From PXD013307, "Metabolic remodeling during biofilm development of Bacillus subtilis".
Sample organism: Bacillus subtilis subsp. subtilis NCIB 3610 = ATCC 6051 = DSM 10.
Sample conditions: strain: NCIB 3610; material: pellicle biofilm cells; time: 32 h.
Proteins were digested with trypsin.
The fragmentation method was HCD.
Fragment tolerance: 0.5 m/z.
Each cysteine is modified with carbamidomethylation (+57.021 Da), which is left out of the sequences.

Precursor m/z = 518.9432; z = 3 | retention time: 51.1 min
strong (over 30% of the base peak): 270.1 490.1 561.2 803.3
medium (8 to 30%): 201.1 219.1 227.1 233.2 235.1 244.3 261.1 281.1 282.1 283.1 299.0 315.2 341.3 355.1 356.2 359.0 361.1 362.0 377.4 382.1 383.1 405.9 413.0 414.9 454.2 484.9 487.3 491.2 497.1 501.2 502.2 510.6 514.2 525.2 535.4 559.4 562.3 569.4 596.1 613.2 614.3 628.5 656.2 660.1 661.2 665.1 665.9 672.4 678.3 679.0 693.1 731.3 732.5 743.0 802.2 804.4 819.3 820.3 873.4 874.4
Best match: LSVPGDIAAAVAEADR, 99%
Theoretical neutral mass: 1553.8049 Da; Bond coverage: 9 of 15; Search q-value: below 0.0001; Protein's organism: Bacillus subtilis; Residues whose order the peaks leave open: L1-S2, V3-G5, D6-I7, A14-R16
Peak assignments:
m/z 361.1: y3
m/z 490.1: y4
m/z 561.2: y5
m/z 660.1: y6
m/z 731.3: y7
m/z 802.2: y8
m/z 873.4: y9
m/z 201.1: b2
m/z 454.2: b5
m/z 562.3: y5 isotope